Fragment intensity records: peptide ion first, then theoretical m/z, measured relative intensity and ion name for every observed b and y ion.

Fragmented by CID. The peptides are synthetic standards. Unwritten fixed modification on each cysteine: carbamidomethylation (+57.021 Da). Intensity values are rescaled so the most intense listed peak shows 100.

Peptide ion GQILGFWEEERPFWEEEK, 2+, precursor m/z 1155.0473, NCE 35
405.198 <6> "y3"
412.255 <2> "b4"
469.277 <6> "b5"
534.241 <20> "y4"
616.345 <10> "b6"
625.296 <5> "y9(2+)"
673.330 <3> "b11(2+)"
720.320 <31> "y5"
754.339 <6> "y11(2+)"
795.391 <2> "b13(2+)"
802.425 <11> "b7"
867.388 <9> "y6"
888.431 <8> "b14(2+)"
920.912 <11> "y13(2+)"
931.467 <17> "b8"
964.441 <100> "y7"
1005.965 <20> "y15(2+)"
1060.510 <20> "b9"
1120.542 <87> "y8"
1189.552 <11> "b10"
1249.585 <44> "y9"
1345.654 <86> "b11"
1378.627 <39> "y10"
1442.706 <2> "b12"
1507.670 <39> "y11"
1589.775 <22> "b13"
1693.749 <39> "y12"
1775.854 <17> "b14"
1840.818 <7> "y13"
1897.839 <23> "y14"
1904.897 <16> "b15"

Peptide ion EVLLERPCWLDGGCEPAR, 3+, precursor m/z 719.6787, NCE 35
229.118 <6> "b2"
246.156 <5> "y2"
342.202 <11> "b3"
343.209 <28> "y3"
345.155 <7> "y6(2+)"
373.666 <6> "y7(2+)"
419.245 <2> "b7(2+)"
431.180 <18> "y8(2+)"
455.286 <2> "b4"
472.251 <15> "y4"
487.722 <14> "y9(2+)"
499.260 <1> "b8(2+)"
580.761 <13> "y10(2+)"
584.329 <17> "b5"
592.300 <29> "b9(2+)"
632.282 <18> "y5"
648.842 <24> "b10(2+)"
689.304 <24> "y6"
706.356 <24> "b11(2+)"
709.303 <33> "y12(2+)"
740.430 <7> "b6"
746.325 <37> "y7"
787.354 <85> "y13(2+)"
837.483 <4> "b7"
843.392 <24> "b14(2+)"
851.875 <76> "y14(2+)"
861.352 <70> "y8"
908.417 <57> "y15(2+)"
964.959 <100> "y16(2+)"
974.436 <12> "y9"
991.959 <4> "b17(2+)"
997.514 <12> "b8"
1014.493 <3> "y17(2+)"
1160.515 <5> "y10"
1296.677 <3> "b10"
1417.599 <1> "y12"
1525.747 <1> "b13"

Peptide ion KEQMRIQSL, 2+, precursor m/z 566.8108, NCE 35
219.134 <11> "y2"
258.145 <8> "b2"
259.126 <1> "b4(2+)"
308.692 <1> "y5(2+)"
337.176 <1> "b5(2+)"
347.193 <3> "y3"
374.213 <1> "y6(2+)"
386.203 <3> "b3"
393.718 <4> "b6(2+)"
457.747 <49> "b7(2+)"
460.277 <2> "y4"
501.263 <43> "b8(2+)"
517.244 <5> "b4"
616.378 <20> "y5"
673.345 <18> "b5"
747.418 <29> "y6"
786.429 <22> "b6"
875.477 <83> "y7"
914.488 <13> "b7"
1001.520 <1> "b8"
1004.519 <100> "y8"

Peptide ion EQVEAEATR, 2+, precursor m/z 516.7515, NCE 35
175.119 <10> "y1"
258.108 <9> "b2"
274.145 <1> "y5(2+)"
276.167 <30> "y2"
338.667 <1> "y6(2+)"
347.204 <87> "y3"
357.177 <5> "b3"
388.201 <23> "y7(2+)"
452.230 <4> "y8(2+)"
476.246 <80> "y4"
486.219 <4> "b4"
547.283 <100> "y5"
557.257 <3> "b5"
676.326 <83> "y6"
686.299 <2> "b6"
757.336 <3> "b7"
775.394 <40> "y7"
858.384 <3> "b8"
903.453 <1> "y8"

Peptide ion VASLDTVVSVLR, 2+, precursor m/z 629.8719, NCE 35
258.145 <5> "b3"
288.203 <46> "y2"
371.229 <6> "b4"
387.248 <49> "y7(2+)"
387.271 <49> "y3"
444.761 <1> "y8(2+)"
474.303 <55> "y4"
486.256 <16> "b5"
501.303 <2> "y9(2+)"
544.819 <18> "y10(2+)"
573.372 <100> "y5"
580.338 <6> "y11(2+)"
587.304 <10> "b6"
672.440 <20> "y6"
686.372 <40> "b7"
773.488 <34> "y7"
785.440 <20> "b8"
872.472 <30> "b9"
888.515 <54> "y8"
971.541 <30> "b10"
1001.599 <10> "y9"
1084.625 <6> "b11"
1088.631 <29> "y10"
1159.668 <1> "y11"

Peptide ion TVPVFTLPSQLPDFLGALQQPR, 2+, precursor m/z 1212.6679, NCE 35
397.245 <1> "b4"
400.230 <2> "y3"
528.289 <5> "y4"
544.313 <1> "b5"
621.336 <1> "y11(2+)"
641.373 <11> "y5"
645.361 <3> "b6"
712.410 <7> "y6"
758.445 <10> "b7"
769.432 <13> "y7"
785.423 <1> "y14(2+)"
833.949 <10> "y15(2+)"
855.497 <3> "b8"
882.516 <11> "y8"
890.491 <5> "y16(2+)"
942.529 <5> "b9"
1014.549 <6> "y18(2+)"
1029.584 <7> "y9"
1070.588 <6> "b10"
1112.610 <57> "y20(2+)"
1144.611 <3> "y10"
1162.144 <3> "y21(2+)"
1183.672 <15> "b11"
1241.664 <48> "y11"
1280.725 <1> "b12"
1354.748 <15> "y12"
1395.752 <2> "b13"
1482.806 <4> "y13"
1542.820 <2> "b14"
1569.838 <3> "y14"
1655.904 <6> "b15"
1666.891 <100> "y15"
1712.926 <1> "b16"
1779.975 <8> "y16"
1783.963 <3> "b17"
1881.023 <4> "y17"
1897.047 <1> "b18"

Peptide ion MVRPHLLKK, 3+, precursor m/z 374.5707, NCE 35
138.108 <1> "y2(2+)"
147.113 <12> "y1"
194.112 <1> "b3(2+)"
194.650 <1> "y3(2+)"
231.116 <9> "b2"
242.639 <33> "b4(2+)"
251.192 <14> "y4(2+)"
275.208 <3> "y2"
311.168 <79> "b5(2+)"
319.721 <1> "y5(2+)"
367.710 <16> "b6(2+)"
387.217 <5> "b3"
388.292 <17> "y3"
424.252 <21> "b7(2+)"
446.298 <47> "y7(2+)"
484.270 <7> "b4"
488.300 <77> "b8(2+)"
495.832 <100> "y8(2+)"
501.376 <24> "y4"
621.329 <34> "b5"
638.435 <1> "y5"
734.413 <8> "b6"
735.488 <5> "y6"
847.497 <21> "b7"
975.592 <1> "b8"

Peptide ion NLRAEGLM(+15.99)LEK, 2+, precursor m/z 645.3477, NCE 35
228.134 <3> "b2"
276.155 <20> "y2"
321.172 <1> "b6(2+)"
325.183 <1> "y5(2+)"
377.714 <3> "b7(2+)"
384.235 <15> "b3"
389.239 <29> "y3"
418.215 <1> "y7(2+)"
451.232 <29> "b8(2+)"
455.272 <11> "b4"
507.774 <15> "b9(2+)"
531.784 <16> "y9(2+)"
536.275 <16> "y4"
572.295 <18> "b10(2+)"
584.315 <68> "b5"
588.326 <9> "y10(2+)"
649.359 <1> "y5"
706.380 <45> "y6"
754.421 <61> "b7"
835.423 <7> "y7"
901.456 <72> "b8"
906.460 <23> "y8"
1014.540 <53> "b9"
1062.561 <5> "y9"
1143.583 <100> "b10"

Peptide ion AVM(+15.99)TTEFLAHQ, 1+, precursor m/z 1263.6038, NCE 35
355.172 <1> "y3"
419.196 <1> "b4"
468.257 <6> "y4"
520.244 <1> "b5"
615.325 <20> "y5"
649.286 <3> "b6"
744.367 <8> "y6"
796.355 <8> "b7"
845.415 <18> "y7"
909.439 <20> "b8"
946.463 <8> "y8"
980.476 <38> "b9"
1093.498 <5> "y9"
1117.535 <100> "b10"
1192.567 <1> "y10"

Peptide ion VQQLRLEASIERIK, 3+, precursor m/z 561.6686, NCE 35
208.653 <1> "y3(2+)"
228.134 <6> "b2"
260.197 <1> "y2"
273.174 <1> "y4(2+)"
313.193 <2> "b5(2+)"
329.716 <2> "y5(2+)"
356.193 <2> "b3"
369.735 <1> "b6(2+)"
373.232 <4> "y6(2+)"
408.751 <8> "y7(2+)"
416.298 <4> "y3"
434.256 <3> "b7(2+)"
469.277 <1> "b4"
469.775 <3> "b8(2+)"
473.272 <1> "y8(2+)"
513.291 <3> "b9(2+)"
529.814 <3> "y9(2+)"
545.341 <12> "y4"
607.864 <8> "y10(2+)"
625.378 <3> "b5"
634.354 <1> "b11(2+)"
658.425 <6> "y5"
664.406 <13> "y11(2+)"
712.404 <6> "b12(2+)"
728.436 <100> "y12(2+)"
738.462 <1> "b6"
745.457 <9> "y6"
768.946 <11> "b13(2+)"
792.465 <13> "y13(2+)"
816.494 <8> "y7"
867.505 <4> "b7"
938.542 <2> "b8"
945.536 <1> "y8"
1025.574 <2> "b9"
1058.620 <1> "y9"
1138.658 <1> "b10"
1214.722 <1> "y10"
1267.700 <1> "b11"

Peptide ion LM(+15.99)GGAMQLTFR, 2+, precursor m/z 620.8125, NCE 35
175.119 <1> "y1"
261.127 <10> "b2"
318.148 <2> "b3"
322.187 <10> "y2"
375.170 <2> "b4"
398.213 <1> "y6(2+)"
423.235 <20> "y3"
446.207 <5> "b5"
462.242 <1> "y8(2+)"
490.753 <2> "y9(2+)"
536.319 <16> "y4"
564.270 <19> "y10(2+)"
577.247 <7> "b6"
664.378 <20> "y5"
705.306 <7> "b7"
795.418 <29> "y6"
818.390 <9> "b8"
866.455 <8> "y7"
919.438 <4> "b9"
923.477 <8> "y8"
980.498 <100> "y9"
1066.506 <2> "b10"
1127.534 <1> "y10"

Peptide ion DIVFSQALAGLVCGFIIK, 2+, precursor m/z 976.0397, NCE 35
373.281 <21> "y3"
475.255 <16> "b4"
520.349 <29> "y4"
539.310 <12> "y10(2+)"
577.371 <32> "y5"
595.852 <8> "y11(2+)"
695.400 <12> "y13(2+)"
737.401 <93> "y6"
761.383 <19> "b7"
812.450 <32> "y15(2+)"
836.470 <86> "y7"
874.467 <69> "b8"
918.526 <25> "y17(2+)"
945.504 <100> "b9"
1002.525 <30> "b10"
1006.575 <93> "y9"
1077.613 <53> "y10"
1115.609 <79> "b11"
1190.697 <23> "y11"
1214.678 <21> "b12"
1431.730 <13> "b14"
1476.824 <11> "y14"
1578.798 <25> "b15"
1691.883 <23> "b16"
1804.967 <46> "b17"